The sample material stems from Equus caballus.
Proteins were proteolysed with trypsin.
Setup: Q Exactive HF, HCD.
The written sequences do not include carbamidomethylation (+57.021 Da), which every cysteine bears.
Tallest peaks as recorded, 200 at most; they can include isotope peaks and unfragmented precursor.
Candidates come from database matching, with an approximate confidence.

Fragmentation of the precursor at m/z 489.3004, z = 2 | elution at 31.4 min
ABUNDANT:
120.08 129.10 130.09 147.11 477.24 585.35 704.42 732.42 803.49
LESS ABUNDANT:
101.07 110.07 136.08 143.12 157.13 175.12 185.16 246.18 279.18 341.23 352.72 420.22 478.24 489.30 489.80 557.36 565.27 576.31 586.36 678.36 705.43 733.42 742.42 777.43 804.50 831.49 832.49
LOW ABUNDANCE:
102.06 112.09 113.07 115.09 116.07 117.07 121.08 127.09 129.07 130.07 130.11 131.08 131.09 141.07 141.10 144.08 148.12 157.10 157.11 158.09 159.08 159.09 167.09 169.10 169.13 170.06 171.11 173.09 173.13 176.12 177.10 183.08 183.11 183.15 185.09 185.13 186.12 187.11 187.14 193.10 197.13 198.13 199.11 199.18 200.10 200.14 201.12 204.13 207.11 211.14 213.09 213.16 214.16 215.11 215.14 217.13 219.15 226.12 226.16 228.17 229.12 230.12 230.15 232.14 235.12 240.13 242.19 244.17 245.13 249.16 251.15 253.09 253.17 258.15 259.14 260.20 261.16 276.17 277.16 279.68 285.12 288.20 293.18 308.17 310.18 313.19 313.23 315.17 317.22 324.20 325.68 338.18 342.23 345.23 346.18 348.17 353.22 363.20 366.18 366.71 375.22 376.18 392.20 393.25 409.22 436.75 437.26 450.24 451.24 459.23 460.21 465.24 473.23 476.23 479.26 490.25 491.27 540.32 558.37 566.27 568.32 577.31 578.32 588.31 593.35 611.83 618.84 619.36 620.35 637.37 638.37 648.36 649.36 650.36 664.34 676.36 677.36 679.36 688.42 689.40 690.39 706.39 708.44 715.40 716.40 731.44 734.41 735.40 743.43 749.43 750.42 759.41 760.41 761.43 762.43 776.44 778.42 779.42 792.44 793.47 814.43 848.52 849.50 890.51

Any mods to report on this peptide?
None to report.

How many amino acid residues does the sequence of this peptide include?
8 residues long.

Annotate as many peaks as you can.
147.11	y1
246.18	y2
393.25	y3
637.37	y5
793.47	y6
185.13	b2
341.23	b3
585.35	b5
293.18	b5^2
732.42	b6
366.71	b6^2
831.49	b7
129.10	y1-H2O
130.09	y1-NH3
228.17	y2-H2O
620.35	y5-NH3
776.44	y6-NH3
324.20	b3-NH3
568.32	b5-NH3
157.13	a2
313.23	a3
557.36	a5
704.42	a6
803.49	a7
392.20	PFF internal
491.27	PFFV internal
112.09	imm. R-NH3
120.08	imm. F
121.08	imm. F M+1
130.11	y1-H2O M+1
131.09	y1-NH3 M+1
148.12	y1 M+1
342.23	b3 M+1
586.36	b5 M+1
638.37	y5 M+1
705.43	a6 M+1
733.42	b6 M+1
804.50	a7 M+1
832.49	b7 M+1

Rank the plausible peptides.
1. ALRPFFVK (90%)

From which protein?
Aromatase (CYP19A1, O46512), residues 143 to 150; the same sequence is also encoded elsewhere (other genes: 1).

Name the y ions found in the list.
y1, y2, y3, y5 and y6.